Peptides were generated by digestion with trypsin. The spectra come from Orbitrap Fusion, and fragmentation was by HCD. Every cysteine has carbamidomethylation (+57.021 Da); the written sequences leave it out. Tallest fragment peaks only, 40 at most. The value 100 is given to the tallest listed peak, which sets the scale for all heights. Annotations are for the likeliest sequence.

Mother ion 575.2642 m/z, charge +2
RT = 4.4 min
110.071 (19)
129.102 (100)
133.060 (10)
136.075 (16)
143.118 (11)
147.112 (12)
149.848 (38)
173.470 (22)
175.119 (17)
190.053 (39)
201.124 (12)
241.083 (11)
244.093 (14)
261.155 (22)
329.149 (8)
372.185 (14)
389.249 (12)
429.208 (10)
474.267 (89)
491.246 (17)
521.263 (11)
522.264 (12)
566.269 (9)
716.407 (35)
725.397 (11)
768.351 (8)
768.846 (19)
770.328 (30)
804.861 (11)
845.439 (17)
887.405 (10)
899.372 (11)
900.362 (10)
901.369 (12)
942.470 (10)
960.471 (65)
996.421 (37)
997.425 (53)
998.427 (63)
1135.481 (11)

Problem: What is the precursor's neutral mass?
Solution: With 1.00728 as the proton mass, (m/z − 1.00728) × 2 = 1148.514 Da.

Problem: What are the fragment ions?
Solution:
- y4, 474.267
- y7, 960.471
- b1, 190.053
- y5, 716.407
- y1, 175.119
- y6, 845.439
- b2-CH4SO, 241.083
- y7-H2O, 942.470

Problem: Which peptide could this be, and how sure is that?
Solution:
  [Acetyl]-M[Oxidation]DEK[GG]PTTR | 99%